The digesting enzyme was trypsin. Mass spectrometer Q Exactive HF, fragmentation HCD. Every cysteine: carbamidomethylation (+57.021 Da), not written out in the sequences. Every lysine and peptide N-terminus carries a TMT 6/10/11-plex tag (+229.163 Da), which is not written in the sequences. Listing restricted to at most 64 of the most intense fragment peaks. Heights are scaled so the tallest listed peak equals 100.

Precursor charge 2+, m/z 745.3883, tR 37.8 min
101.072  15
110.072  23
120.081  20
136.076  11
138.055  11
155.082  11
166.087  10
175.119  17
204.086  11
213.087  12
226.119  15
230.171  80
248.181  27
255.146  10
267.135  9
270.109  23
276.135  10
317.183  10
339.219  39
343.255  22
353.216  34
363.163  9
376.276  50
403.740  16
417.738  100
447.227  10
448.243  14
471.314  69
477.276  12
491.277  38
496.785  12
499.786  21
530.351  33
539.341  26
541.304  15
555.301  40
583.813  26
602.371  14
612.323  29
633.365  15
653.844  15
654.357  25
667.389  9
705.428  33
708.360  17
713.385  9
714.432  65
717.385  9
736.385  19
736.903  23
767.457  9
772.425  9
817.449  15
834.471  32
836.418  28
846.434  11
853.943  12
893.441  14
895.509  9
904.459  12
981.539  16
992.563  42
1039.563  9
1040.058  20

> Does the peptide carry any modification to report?
No, there is none to report.

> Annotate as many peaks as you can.
166.087 = y1 +F, 267.135 = y2 +T, 343.255 = b1 +L, 471.314 = b2 +Q, 705.428 = b4 +PH, 834.471 = b5 +E, 417.738 = b5^2, 981.539 = b6 +F, 491.277 = b6^2, 555.301 = b7^2 +Q, 583.813 = b8^2 +G, 612.323 = b9^2 +G, 363.163 = y4-H2O, 817.449 = b5-NH3, 653.844 = b10-H2O^2, 736.385 = prec-H2O^2, 101.072 = imm(Q), 110.072 = imm(H), 120.081 = imm(F), 230.171 = cleaved tag

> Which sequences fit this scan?
LQPHEFQGGTF
Assignment confidence: firm, 99%